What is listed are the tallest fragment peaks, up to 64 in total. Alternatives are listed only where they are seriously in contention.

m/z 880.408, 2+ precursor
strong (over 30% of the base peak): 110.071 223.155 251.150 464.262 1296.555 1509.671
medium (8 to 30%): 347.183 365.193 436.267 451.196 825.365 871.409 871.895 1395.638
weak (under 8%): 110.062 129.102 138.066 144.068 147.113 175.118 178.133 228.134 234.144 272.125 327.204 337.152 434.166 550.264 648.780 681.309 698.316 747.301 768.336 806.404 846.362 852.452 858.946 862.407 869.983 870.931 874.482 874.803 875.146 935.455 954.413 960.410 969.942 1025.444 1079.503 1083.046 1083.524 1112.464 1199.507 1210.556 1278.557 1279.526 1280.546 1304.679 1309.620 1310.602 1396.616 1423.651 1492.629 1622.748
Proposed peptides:
* HINVPSSAEGSMVNCSK	0.99
PTMs: none; Molecular formula: C71H118N22O26S2; Bond coverage: 16 of 16; Residues whose order the peaks leave open: none
Peaks accounted for:
110.071,Imm-H
129.102,y_1-H2O+
147.113,y_1+
223.155,a_2+
228.134,IN internal
234.144,y_2+
251.150,b_2+
272.125,PSS internal
327.204,INV internal
337.152,y_3+
347.183,b_3-H2O+
365.193,b_3+
434.166,y_4-NH3+
436.267,a_4+
451.196,y_4+
464.262,b_4+
550.264,y_5+
648.780,y_13++
681.309,y_6+
698.316,y_14++
768.336,y_7+
806.404,b_8+
825.365,y_8+
871.409,parent-H2O++
871.895,parent-NH3++
935.455,b_9+
954.413,y_9+
1025.444,y_10+
1079.503,b_11+
1112.464,y_11+
1199.507,y_12+
1210.556,b_12+
1278.557,y_13-H2O+
1279.526,y_13-NH3+
1296.555,y_13+
1309.620,b_13+
1395.638,y_14+
1423.651,b_14+
1492.629,y_15-NH3+
1509.671,y_15+
1622.748,y_16+

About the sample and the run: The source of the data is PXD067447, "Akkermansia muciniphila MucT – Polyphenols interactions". The material is from Akkermansia muciniphila ATCC BAA-835. Experimental condition: strain: MucT (ATCC BAA-835); material: cells; medium: basal medium; treatment: vehicle control; time: 21 h. The peptides come from proteins digested with trypsin. Tandem mass spectra were obtained on Orbitrap Exploris 480 by means of HCD fragmentation.